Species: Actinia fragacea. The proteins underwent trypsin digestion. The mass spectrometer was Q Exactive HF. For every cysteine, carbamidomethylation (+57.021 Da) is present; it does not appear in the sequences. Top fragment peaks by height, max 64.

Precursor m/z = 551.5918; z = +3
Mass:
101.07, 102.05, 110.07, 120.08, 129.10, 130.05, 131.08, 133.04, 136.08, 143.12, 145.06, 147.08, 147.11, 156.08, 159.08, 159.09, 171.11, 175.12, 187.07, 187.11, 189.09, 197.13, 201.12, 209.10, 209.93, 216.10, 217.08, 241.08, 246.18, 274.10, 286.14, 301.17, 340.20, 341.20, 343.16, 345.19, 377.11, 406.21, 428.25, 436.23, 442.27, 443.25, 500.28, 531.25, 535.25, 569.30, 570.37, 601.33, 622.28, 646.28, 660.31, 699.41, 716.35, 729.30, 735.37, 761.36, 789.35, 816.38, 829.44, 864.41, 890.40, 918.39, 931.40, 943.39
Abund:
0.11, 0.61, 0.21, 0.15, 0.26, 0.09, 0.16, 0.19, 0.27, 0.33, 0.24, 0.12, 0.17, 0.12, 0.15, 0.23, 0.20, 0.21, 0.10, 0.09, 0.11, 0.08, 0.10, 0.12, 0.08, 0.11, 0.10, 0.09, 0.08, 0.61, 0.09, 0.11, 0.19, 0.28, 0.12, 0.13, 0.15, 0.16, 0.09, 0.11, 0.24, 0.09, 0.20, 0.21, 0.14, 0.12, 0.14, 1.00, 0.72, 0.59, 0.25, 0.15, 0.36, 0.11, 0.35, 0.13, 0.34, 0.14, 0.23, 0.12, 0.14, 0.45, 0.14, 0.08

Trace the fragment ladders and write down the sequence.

The precursor's neutral mass is 1651.754 Da, given m/z 551.5918 and charge 3+.

In the y series, reading runs from the C-terminus and begins at water plus a proton (19.018):
y1 147.11: +128.09 = K
y2 246.18: +99.07 = V
y3 406.21: +160.03 = C(+57.02)
y4 535.25: +129.04 = E
y5 622.28: +87.03 = S
y6 735.37: +113.09 = L/I
y7 864.41: +129.04 = E
The whole peptide (MH+) lies 788.35 above the last y ion, matching an unresolved gap

b ladder (N-terminus first), start = proton (1.007):
b ion 500.28: +499.27 = an unresolved gap
b ion 660.31: +160.03 = C(+57.02)
b ion 789.35: +129.04 = E
b ion 918.39: +129.04 = E

The steps fix [499.27 Da]CEELSECVK, where a mass stands for residues that they leave open. L = Leu or Ile.

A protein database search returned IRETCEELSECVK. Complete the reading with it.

Gap 499.27 -> IRET (499.275)
Peptide mass: 1651.755 Da (calculated).

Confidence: 99%
Peak assignments:
- 147.11: y1+
- 246.18: y2+
- 406.21: y3+
- 535.25: y4+
- 622.28: y5+
- 735.37: y6+
- 864.41: y7+
- 500.28: b4+
- 660.31: b5+
- 789.35: b6+
- 918.39: b7+
- 129.10: y1-H2O+
- 761.36: a6+
- 890.40: a7+
- 377.11: int. SEC
- 102.05: imm E
- 133.04: imm C(cam)